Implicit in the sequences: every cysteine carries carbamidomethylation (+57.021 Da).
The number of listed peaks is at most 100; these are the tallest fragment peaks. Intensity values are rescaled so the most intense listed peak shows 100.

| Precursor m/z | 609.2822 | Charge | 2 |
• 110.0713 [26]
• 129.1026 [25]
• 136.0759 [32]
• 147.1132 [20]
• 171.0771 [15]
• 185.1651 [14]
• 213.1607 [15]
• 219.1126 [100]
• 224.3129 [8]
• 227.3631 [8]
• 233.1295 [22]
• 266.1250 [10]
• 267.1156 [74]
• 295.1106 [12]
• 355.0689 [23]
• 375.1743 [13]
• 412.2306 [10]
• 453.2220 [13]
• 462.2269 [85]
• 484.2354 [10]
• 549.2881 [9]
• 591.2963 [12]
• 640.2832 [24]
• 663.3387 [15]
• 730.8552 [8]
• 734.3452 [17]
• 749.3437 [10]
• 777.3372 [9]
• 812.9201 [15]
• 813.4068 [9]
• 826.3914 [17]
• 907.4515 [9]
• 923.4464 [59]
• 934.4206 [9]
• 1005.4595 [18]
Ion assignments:
y7^2+	462.23
a2	267.12
y7	923.45
immonium Y	136.08
immonium H	110.07
y1-18	129.10
internal PYNHQ	640.28
y1	147.11
y6	826.39
b2	295.11
internal HQ	266.13
y3	412.23
internal PYNHQH	777.34
y4	549.29
Candidate peptides:
1) YMPYNHQHK [99%]
Elemental formula: C55H76N16O14S | Theoretical neutral mass: 1216.5448 Da | Precursor error: +4.2 ppm | Matched intensity: 53% | Bond coverage: 5 of 8 | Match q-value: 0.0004 | Protein: Acyl-CoA (8-3)-desaturase (FADS1, O60427) | Location: 256-264 | Organism: Homo sapiens | Order not shown by the fragments: Y1-M2, Y4-N5, Q7-H8

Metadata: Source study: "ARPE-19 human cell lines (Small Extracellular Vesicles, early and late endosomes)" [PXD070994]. The material is from Homo sapiens. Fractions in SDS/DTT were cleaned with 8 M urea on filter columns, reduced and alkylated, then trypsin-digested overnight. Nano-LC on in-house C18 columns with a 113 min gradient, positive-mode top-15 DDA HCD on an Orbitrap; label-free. Experimental condition: strain: ARPE-19; material: late endosomes; genotype: wild type. Cleavage enzyme: trypsin. Tandem mass spectra were obtained on Q Exactive HF.